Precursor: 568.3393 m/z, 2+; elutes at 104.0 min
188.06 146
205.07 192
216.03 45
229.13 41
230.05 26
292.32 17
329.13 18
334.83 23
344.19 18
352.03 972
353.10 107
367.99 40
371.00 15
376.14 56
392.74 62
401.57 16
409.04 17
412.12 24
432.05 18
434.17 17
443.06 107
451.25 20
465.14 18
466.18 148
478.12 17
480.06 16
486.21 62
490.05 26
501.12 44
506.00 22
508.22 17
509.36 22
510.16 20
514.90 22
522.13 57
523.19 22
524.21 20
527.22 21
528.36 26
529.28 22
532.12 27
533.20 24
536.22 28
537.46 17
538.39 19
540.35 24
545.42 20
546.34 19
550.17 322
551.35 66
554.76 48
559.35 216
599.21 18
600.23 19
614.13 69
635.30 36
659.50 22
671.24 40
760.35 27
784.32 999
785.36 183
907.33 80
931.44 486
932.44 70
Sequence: (+229.16)-TGLLGIFW (confidence 98%)
Modified residues: a TMT 6/10/11-plex tag on the N-terminus | Molecular formula: C54[13C]4H87N10[15N]O12 | Theoretical neutral mass: 1134.6640 Da | Intensity explained: 64% | Backbone bonds with an ion: 5 of 7 | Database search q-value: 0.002 | Protein match: Protein kish-A (TMEM167A, Q8TBQ9) | Position in protein: 37-44 | Precursor neutral mass: 1134.664 Da | Peptide ends: one end was not made by the enzyme
Assignments:
- 205.07: y1
- 352.03: y2
- 353.10: y2 M+1
- 465.14: y3
- 501.12: b3
- 522.13: y4
- 523.19: y4 M+1
- 559.35: precursor-H2O^2
- 614.13: b4
- 635.30: y5
- 671.24: b5
- 784.32: b6
- 785.36: b6 M+1
- 931.44: b7
- 932.44: b7 M+1

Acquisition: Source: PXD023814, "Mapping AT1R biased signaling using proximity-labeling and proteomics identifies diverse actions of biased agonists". The biological source of the sample is Homo sapiens. Conditions of this sample: material: cells (streptavidin-enriched proximity-labeled proteins); genotype: doxycycline-inducible AT1R-APEX overexpression; extract: biotin-streptavidin enrichment; method: TMT multiplexed labeling, Orbitrap. Enzyme: trypsin. Fragmentation was carried out by CID. Fragment m/z values are accurate only to about 0.5.